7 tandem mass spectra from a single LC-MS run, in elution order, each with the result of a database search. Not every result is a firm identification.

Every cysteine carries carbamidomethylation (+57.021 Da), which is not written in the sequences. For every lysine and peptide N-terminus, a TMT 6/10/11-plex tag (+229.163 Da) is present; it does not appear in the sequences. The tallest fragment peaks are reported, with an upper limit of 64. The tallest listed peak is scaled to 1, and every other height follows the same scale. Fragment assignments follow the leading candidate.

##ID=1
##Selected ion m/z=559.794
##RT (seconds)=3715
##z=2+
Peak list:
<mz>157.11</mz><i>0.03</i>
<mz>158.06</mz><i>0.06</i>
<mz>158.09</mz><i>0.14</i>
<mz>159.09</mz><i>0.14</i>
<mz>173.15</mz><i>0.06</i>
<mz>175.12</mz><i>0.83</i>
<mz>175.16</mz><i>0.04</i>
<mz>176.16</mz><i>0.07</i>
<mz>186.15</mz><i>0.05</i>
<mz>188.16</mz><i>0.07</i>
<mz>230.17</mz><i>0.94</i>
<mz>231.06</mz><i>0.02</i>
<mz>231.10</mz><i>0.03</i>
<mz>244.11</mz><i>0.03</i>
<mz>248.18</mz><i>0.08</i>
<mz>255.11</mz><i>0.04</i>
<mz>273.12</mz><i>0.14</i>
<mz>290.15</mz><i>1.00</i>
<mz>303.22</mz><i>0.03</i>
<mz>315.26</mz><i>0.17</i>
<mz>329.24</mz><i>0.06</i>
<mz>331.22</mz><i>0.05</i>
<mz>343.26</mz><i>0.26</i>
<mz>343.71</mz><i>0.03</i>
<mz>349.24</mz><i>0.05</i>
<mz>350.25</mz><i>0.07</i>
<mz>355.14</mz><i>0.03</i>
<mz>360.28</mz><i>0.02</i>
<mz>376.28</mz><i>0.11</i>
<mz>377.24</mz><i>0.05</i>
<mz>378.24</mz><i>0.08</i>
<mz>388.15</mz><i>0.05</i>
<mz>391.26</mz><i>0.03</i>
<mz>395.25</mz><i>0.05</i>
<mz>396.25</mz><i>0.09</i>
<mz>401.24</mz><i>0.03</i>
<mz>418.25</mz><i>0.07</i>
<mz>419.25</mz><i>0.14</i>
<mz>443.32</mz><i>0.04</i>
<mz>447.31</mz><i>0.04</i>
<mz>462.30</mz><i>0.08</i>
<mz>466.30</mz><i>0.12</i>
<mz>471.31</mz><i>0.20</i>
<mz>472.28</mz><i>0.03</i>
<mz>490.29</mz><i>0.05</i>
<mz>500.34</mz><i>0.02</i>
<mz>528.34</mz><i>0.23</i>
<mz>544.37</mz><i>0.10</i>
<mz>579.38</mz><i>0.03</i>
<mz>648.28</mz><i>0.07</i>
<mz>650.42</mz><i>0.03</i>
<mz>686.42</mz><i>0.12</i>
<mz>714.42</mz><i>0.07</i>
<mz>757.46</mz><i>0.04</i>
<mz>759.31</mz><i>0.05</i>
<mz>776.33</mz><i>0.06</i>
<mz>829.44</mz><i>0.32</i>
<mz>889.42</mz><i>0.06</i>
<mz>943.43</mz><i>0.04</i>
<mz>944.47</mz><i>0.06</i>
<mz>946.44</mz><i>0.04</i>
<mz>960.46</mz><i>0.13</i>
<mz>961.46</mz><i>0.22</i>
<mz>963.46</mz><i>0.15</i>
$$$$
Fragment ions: 175.12 (y1 +R), 290.15 (y2 +D), 648.28 (y5 +GWD), 776.33 (y6 +Q), 343.26 (b1 +L), 471.31 (b2 +Q), 528.34 (b3 +G), 714.42 (b4 +W), 829.44 (b5 +D), 944.47 (b6 +D), 157.11 (y1-H2O), 158.09 (y1-NH3), 273.12 (y2-NH3), 388.15 (y3-NH3), 759.31 (y6-NH3), 315.26 (a1), 443.32 (a2), 500.34 (a3), 686.42 (a4), 231.06 (int(DD)), 244.11 (int(GW)), 159.09 (imm W), 230.17 (whole tag)
Leading candidate: LQGWDDR (confident)
Molecular formula: C46[13C]4H76N13[15N]O15

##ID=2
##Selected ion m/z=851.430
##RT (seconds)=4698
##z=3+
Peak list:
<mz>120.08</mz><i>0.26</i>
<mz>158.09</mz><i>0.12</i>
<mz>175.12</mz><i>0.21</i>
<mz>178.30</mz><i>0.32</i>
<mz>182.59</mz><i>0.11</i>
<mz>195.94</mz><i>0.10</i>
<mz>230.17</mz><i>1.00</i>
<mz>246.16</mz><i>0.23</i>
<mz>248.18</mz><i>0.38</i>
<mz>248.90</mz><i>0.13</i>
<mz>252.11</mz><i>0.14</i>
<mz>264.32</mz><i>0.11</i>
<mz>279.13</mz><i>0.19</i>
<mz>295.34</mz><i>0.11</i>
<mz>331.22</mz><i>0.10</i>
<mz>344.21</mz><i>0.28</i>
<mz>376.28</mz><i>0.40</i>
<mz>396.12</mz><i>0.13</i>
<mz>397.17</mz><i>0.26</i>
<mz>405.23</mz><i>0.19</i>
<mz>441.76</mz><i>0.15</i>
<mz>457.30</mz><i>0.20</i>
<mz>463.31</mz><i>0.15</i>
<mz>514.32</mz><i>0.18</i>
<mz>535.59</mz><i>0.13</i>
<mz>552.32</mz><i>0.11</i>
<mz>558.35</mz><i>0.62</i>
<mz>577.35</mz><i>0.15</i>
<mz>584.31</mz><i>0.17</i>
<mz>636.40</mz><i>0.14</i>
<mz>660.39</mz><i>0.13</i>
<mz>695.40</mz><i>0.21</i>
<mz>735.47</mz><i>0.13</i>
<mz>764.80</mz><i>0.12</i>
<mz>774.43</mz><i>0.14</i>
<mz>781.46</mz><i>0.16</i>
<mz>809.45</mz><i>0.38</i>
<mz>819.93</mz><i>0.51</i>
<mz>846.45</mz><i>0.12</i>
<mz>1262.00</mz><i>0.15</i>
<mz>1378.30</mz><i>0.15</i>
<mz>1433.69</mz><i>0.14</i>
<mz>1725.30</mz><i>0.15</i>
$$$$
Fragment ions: 376.28 (y1 +K), 463.31 (y2 +S), 577.35 (y3 +N), 344.21 (b1 +N), 457.30 (b2 +L), 558.35 (b3 +T), 695.40 (b4 +H), 809.45 (b5 +N), 405.23 (b5^2), 660.39 (y4-CH4SO), 781.46 (a5), 397.17 (int(PPSD)), 120.08 (imm F), 230.17 (whole tag)
Leading candidate: NLTHNPPSDFSFQNM[+15.9949]NSK (probable)
Molecular formula: C105[13C]8H172N28[15N]2O35S

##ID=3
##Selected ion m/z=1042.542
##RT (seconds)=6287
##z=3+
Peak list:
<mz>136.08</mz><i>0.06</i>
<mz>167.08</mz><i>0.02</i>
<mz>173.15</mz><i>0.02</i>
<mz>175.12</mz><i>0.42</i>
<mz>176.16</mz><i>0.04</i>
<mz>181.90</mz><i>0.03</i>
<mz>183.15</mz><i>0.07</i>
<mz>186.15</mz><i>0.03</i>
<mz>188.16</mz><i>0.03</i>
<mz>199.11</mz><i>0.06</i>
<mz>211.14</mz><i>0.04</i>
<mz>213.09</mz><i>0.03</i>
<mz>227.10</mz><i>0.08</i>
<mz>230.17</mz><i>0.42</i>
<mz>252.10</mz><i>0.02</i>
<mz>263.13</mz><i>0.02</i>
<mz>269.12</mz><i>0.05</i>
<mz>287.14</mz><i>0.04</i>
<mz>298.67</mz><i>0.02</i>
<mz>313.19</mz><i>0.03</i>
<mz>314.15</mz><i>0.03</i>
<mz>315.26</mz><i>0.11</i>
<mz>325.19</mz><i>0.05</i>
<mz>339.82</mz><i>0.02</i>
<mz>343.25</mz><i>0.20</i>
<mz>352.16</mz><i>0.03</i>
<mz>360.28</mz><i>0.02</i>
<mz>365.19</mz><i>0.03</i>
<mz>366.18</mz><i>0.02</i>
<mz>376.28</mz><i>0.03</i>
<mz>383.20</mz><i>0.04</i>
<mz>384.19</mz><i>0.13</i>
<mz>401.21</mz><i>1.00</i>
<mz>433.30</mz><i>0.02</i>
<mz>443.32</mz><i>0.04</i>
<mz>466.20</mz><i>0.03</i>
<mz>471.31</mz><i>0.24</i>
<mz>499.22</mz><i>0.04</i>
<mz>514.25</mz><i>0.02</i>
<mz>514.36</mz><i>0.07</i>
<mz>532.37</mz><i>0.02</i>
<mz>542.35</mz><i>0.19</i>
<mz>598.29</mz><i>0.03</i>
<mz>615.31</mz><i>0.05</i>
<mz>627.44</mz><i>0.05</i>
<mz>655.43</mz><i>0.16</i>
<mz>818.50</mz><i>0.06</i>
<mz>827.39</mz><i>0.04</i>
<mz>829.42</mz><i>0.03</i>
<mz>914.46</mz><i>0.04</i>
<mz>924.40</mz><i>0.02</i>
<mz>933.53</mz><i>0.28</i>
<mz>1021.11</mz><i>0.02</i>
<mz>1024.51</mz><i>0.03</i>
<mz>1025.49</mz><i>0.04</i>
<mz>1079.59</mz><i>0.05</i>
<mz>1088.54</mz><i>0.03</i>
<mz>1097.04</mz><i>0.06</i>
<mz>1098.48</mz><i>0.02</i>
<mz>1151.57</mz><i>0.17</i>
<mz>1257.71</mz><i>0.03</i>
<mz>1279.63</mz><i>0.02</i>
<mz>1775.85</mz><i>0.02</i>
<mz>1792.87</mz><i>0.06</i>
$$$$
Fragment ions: 175.12 (y1 +R), 401.21 (y3 +PE), 914.46 (y8), 1097.04 (y19^2), 343.25 (b1 +L), 471.31 (b2 +Q), 542.35 (b3 +A), 655.43 (b4 +L), 818.50 (b5 +Y), 933.53 (b6 +D), 1257.71 (b9 +PIN), 287.14 (y2-NH3), 383.20 (y3-H2O), 384.19 (y3-NH3), 499.22 (y4-NH3), 1024.51 (y9-H2O), 1025.49 (y9-NH3), 1088.54 (y19-NH3^2), 315.26 (a1), 443.32 (a2), 514.36 (a3), 627.44 (a4), 183.15 (int(PI-CO)), 199.11 (int(PE-CO)), 211.14 (int(PI)), 213.09 (int(DP)), 227.10 (int(PE)), 313.19 (int(QAL)), 325.19 (int(PIN)), 514.25 (int(PSLTD)), 136.08 (imm Y), 230.17 (whole tag)
Leading candidate: LQALYDPINPDRETLDQPSLTDPER (likely); else IQALYDPINPDRETLDQPSLTDPER (unlikely)

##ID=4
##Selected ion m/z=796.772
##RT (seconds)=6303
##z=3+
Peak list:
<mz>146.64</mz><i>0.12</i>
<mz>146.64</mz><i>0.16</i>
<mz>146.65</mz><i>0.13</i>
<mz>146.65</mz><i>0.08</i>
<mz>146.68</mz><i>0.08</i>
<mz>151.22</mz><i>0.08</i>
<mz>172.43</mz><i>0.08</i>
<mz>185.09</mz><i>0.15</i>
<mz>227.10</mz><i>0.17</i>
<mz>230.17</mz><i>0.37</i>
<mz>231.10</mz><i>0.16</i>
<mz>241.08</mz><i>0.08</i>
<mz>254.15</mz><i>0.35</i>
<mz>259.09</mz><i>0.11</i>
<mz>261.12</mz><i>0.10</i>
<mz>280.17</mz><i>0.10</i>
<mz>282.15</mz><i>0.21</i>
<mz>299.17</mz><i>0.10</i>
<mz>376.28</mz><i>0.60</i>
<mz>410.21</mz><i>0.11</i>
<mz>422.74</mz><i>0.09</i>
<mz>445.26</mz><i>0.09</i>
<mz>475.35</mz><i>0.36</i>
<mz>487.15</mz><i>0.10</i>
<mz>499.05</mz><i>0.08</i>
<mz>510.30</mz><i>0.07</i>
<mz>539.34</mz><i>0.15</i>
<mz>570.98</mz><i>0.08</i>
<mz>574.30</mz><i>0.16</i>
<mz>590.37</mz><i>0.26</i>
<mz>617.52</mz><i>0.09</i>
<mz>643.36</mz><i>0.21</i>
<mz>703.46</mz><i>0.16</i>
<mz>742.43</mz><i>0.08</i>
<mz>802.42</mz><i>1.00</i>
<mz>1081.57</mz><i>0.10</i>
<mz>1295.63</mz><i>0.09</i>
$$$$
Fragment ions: 376.28 (y1 +K), 475.35 (y2 +V), 590.37 (y3 +D), 703.46 (y4 +L), 445.26 (b2 +NT), 574.30 (b3 +E), 802.42 (b5 +LD), 1081.57 (b8-H2O), 231.10 (int(TE)), 241.08 (int(EE-H2O)), 259.09 (int(EE)), 230.17 (whole tag)
Leading candidate: NTELDPVTTEEQVLDVK (probable)
Molecular formula: C98[13C]8H176N22[15N]2O37

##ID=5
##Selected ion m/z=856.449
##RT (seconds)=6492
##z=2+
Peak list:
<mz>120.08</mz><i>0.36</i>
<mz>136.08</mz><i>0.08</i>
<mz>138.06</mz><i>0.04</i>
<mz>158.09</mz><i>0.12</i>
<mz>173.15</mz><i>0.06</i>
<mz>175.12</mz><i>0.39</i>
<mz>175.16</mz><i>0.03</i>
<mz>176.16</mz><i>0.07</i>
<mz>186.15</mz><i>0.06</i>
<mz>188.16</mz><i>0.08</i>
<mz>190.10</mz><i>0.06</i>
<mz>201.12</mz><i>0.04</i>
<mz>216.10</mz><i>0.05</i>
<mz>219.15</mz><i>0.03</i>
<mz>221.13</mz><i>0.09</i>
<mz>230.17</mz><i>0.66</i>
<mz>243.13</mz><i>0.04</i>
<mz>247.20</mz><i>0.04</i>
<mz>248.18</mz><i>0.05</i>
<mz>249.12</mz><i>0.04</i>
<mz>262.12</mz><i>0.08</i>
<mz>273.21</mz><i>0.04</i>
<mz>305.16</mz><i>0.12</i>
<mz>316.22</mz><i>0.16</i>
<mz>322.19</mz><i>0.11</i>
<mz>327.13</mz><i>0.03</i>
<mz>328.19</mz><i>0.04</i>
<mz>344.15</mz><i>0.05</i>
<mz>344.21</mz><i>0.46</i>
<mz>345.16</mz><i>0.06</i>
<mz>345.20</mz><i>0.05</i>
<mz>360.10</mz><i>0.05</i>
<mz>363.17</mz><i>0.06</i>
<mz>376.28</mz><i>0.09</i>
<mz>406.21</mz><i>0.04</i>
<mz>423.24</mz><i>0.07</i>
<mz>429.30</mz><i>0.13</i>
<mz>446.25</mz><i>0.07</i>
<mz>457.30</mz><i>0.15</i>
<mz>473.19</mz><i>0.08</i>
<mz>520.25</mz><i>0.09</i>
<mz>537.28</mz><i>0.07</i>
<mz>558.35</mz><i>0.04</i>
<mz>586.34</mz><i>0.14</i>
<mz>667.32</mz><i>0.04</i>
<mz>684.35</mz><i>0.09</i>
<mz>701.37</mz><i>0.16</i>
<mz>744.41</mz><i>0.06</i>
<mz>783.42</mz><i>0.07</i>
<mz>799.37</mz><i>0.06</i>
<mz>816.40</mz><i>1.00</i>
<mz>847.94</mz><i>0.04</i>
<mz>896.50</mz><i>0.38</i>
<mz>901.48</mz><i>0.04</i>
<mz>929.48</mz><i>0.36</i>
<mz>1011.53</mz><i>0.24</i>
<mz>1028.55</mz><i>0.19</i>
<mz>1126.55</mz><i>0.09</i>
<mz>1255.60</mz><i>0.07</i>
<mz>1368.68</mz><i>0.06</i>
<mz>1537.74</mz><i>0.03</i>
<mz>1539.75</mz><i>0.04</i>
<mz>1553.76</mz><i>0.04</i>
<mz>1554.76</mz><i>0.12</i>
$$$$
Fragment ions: 175.12 (y1 +R), 322.19 (y2 +F), 423.24 (y3 +T), 537.28 (y4 +N), 684.35 (y5 +F), 783.42 (y6 +V), 896.50 (y7 +I), 1011.53 (y8 +D), 1126.55 (y9 +D), 1255.60 (y10 +E), 1368.68 (y11 +L), 344.21 (b1 +N), 457.30 (b2 +L), 586.34 (b3 +E), 701.37 (b4 +D), 816.40 (b5 +D), 929.48 (b6 +I), 1028.55 (b7 +V), 158.09 (y1-NH3), 305.16 (y2-NH3), 406.21 (y3-NH3), 520.25 (y4-NH3), 667.32 (y5-NH3), 799.37 (b5-NH3), 316.22 (a1), 429.30 (a2), 558.35 (a3), 901.48 (a6), 847.94 (precursor-NH3^2), 216.10 (int(NT)), 221.13 (int(TF-CO)), 243.13 (int(LE)), 249.12 (int(TF)), 262.12 (int(FN)), 328.19 (int(DIV)), 344.15 (int(DDI)), 345.16 (int(FNT-H2O)), 360.10 (int(EDD)), 363.17 (int(FNT)), 473.19 (int(LEDD)), 120.08 (imm F), 230.17 (whole tag)
Leading candidate: NLEDDIVFNTFR (confident)
Molecular formula: C74[13C]4H119N18[15N]O24

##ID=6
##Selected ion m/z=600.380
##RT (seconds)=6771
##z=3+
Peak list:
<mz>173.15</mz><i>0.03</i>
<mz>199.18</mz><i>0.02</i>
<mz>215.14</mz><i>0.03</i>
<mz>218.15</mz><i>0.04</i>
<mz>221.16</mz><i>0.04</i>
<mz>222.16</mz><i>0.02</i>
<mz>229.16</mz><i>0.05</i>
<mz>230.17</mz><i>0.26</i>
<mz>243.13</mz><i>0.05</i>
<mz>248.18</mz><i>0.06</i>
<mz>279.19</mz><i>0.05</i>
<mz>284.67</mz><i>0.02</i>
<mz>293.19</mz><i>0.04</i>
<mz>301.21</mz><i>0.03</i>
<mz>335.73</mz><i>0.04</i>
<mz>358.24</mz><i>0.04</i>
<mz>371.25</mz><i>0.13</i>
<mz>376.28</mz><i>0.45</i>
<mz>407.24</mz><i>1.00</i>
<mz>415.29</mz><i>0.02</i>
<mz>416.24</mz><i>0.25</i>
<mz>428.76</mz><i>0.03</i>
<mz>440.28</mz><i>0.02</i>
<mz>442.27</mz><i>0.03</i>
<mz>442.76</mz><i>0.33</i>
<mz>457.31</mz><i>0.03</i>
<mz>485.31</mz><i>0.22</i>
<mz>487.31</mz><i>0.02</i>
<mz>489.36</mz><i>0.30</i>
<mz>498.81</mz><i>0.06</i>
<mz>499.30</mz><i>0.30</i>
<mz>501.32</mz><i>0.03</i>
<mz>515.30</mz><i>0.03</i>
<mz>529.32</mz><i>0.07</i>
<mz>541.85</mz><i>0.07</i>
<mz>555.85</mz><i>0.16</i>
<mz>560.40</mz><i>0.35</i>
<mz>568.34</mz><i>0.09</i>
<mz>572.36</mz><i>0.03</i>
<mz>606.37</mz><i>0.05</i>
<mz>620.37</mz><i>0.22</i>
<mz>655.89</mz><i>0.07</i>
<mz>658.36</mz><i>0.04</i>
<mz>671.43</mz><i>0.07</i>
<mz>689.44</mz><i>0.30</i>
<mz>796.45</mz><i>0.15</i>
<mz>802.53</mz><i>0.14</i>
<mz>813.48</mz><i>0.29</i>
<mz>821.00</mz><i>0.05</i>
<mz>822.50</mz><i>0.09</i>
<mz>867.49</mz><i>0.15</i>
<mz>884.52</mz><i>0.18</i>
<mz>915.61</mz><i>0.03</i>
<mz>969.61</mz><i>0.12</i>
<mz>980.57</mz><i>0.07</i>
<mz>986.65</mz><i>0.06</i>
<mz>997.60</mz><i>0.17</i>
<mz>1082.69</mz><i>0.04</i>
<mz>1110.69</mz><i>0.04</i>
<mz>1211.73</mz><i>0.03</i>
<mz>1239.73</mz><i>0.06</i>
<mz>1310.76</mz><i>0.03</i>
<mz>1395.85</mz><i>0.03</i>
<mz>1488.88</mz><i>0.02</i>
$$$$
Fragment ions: 376.28 (y1 +K), 489.36 (y2 +L), 560.40 (y3 +A), 689.44 (y4 +E), 802.53 (y5 +L), 915.61 (y6 +L), 986.65 (y7 +A), 301.21 (b1 +A), 457.31 (b2 +R), 229.16 (b2^2), 293.19 (b3^2 +Q), 813.48 (b5 +LD), 407.24 (b5^2), 884.52 (b6 +A), 442.76 (b6^2), 997.60 (b7 +L), 499.30 (b7^2), 1110.69 (b8 +L), 555.85 (b8^2), 1239.73 (b9 +E), 620.37 (b9^2), 1310.76 (b10 +A), 655.89 (b10^2), 671.43 (y4-H2O), 440.28 (b2-NH3), 568.34 (b3-NH3), 284.67 (b3-NH3^2), 796.45 (b5-NH3), 867.49 (b6-NH3), 980.57 (b7-NH3), 969.61 (a7), 1082.69 (a8), 1211.73 (a9), 215.14 (int(LE-CO)), 243.13 (int(LE)), 230.17 (whole tag)
Leading candidate: ARQLDALLEALK (confident)
Molecular formula: C75[13C]8H145N19[15N]2O22

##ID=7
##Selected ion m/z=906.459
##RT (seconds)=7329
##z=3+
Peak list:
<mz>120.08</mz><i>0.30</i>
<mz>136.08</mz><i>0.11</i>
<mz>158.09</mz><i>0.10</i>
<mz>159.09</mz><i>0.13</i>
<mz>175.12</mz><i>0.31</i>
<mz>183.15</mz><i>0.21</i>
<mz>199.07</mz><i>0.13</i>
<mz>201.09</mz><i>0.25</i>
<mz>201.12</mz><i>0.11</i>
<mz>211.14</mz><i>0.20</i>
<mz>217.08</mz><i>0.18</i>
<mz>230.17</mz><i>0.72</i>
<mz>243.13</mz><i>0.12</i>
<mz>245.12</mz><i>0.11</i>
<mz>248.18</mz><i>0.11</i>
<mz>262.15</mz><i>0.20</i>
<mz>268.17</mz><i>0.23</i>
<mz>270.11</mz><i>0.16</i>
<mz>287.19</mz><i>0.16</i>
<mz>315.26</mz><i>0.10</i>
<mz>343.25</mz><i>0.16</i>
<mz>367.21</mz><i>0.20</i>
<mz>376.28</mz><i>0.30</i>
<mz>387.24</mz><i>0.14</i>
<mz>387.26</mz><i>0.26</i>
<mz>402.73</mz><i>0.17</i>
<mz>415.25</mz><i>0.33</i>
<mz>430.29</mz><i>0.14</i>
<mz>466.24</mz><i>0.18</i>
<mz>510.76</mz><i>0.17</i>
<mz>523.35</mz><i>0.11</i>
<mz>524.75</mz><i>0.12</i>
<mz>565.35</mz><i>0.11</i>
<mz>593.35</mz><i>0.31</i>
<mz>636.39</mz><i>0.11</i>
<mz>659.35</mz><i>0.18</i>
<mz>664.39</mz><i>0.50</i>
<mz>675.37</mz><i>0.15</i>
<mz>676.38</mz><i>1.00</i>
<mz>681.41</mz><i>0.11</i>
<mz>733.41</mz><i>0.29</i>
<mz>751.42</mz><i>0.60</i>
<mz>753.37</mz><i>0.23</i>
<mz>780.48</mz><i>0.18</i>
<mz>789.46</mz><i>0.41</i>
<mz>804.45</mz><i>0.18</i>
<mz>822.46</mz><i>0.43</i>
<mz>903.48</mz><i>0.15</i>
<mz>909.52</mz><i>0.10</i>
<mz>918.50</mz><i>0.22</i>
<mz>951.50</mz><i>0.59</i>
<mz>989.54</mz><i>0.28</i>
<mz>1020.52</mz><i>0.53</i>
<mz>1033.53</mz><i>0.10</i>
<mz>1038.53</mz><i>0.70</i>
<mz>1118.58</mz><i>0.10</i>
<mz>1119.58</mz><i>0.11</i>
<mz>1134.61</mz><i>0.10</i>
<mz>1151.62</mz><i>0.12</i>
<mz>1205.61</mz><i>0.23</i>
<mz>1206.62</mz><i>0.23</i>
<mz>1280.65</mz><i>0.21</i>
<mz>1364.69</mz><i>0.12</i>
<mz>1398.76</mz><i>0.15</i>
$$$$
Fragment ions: 175.12 (y1 +R), 262.15 (y2 +S), 466.24 (y4 +GF), 676.38 (y6 +PL), 789.46 (y7 +L), 918.50 (y8 +E), 989.54 (y9 +A), 1118.58 (y10 +E), 1205.61 (y11 +S), 343.25 (b1 +L), 430.29 (b2 +S), 593.35 (b3 +Y), 664.39 (b4 +A), 751.42 (b5 +S), 822.46 (b6 +A), 951.50 (b7 +E), 1038.53 (b8 +S), 1151.62 (b9 +L), 1280.65 (b10 +E), 158.09 (y1-NH3), 245.12 (y2-NH3), 659.35 (y6-NH3), 733.41 (b5-H2O), 804.45 (b6-H2O), 1020.52 (b8-H2O), 315.26 (a1), 565.35 (a3), 636.39 (a4), 183.15 (int(LP-CO)), 199.07 (int(ES-H2O)), 201.09 (int(AE)), 201.12 (int(SL)), 211.14 (int(LP)), 217.08 (int(ES)), 243.13 (int(LE)), 268.17 (int(PLG)), 120.08 (imm F), 136.08 (imm Y), 230.17 (whole tag), 1119.58 (y10 M+1), 1206.62 (y11 M+1)
Leading candidate: LSYASAESLETMSEAELPLGFSR (confident)
Molecular formula: C116[13C]4H190N27[15N]O41S
Likely interfering peptide: GQPYIDEVGTFK, 2+, precursor 906.51. Ions: 376.28 (y1), 415.25 (b2), 523.35 (y2), 675.37 (b4), 681.41 (y4), 780.48 (y5), 903.48 (b6), 909.52 (y6)

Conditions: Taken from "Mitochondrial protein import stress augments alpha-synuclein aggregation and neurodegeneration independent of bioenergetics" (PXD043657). Species of origin: Mus musculus. Conditions of this sample: material: spinal cord, Triton X-100 insoluble fraction; extract: 0.5% Triton X-100 insoluble fraction. Proteolysis was carried out with trypsin. The measurements were made on Orbitrap Fusion Lumos.